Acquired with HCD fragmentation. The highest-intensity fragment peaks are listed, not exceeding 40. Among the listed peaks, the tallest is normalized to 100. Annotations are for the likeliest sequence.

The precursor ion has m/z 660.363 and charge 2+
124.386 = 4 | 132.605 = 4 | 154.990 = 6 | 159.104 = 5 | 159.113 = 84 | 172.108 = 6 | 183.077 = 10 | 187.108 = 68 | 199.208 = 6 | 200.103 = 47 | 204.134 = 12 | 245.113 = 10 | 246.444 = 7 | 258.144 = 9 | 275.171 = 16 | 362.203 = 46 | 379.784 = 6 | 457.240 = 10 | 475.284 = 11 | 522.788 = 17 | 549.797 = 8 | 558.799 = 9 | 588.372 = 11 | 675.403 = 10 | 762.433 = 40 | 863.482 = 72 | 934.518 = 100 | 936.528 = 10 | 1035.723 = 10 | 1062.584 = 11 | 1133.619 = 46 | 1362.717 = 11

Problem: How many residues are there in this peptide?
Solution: A total of 14 residues.

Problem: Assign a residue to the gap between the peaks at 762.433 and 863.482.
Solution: The gap equals 101.049 and corresponds to threonine (T), which has a residue mass of 101.048.

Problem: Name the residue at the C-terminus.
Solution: Lysine (K).

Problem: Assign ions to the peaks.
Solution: 934.518 -> y10; 159.113 -> a2; 863.482 -> y9; 187.108 -> b2; 200.103 -> internal AQ; 1133.619 -> y12; 362.203 -> y4; 762.433 -> y8; 522.788 -> y11-H2O 2+; 275.171 -> y3; 204.134 -> y2; 1062.584 -> y11; 588.372 -> y6; 475.284 -> y5; 675.403 -> y7; 457.240 -> b5; 258.144 -> b3; 558.799 -> y12-NH3 2+; 172.108 -> internal AQ-CO

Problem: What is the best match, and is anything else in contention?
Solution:
1) SVAQATSSLISAGK - very strong